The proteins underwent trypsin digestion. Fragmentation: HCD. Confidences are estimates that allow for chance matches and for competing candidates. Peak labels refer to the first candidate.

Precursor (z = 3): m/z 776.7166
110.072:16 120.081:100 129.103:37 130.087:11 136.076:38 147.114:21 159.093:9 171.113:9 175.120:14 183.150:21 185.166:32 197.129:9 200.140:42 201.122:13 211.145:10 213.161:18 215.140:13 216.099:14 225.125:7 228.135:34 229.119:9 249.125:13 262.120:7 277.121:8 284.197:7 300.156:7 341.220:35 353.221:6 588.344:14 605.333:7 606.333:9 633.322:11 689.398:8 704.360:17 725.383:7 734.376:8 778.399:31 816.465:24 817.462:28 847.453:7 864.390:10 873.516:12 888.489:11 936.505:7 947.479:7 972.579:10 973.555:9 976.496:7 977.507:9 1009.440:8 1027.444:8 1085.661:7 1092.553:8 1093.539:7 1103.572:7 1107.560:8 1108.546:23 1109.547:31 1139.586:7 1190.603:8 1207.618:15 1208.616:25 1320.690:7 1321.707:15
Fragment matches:
F immonium 120.081
y_1-18 129.103
y_1-17 130.087
Y immonium 136.076
y_1 147.114
y_6 633.322
y_7 704.360
b_7 864.390
y_9 888.489
b_8-18 1009.440
b_8 1027.444
y_11 1103.572
Rank 1: QFQTETEYVVSQAIAAQEASK - 90%
Modifications: none | Chemical formula: C101H158N26O37 | Calculated mass: 2327.1281 Da | Mass error: -0.1 ppm | Share of listed intensity explained: 28% | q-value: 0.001 | Residues the ladder does not order: Q1-E7, S11-Q12, A13-I14, A16-S20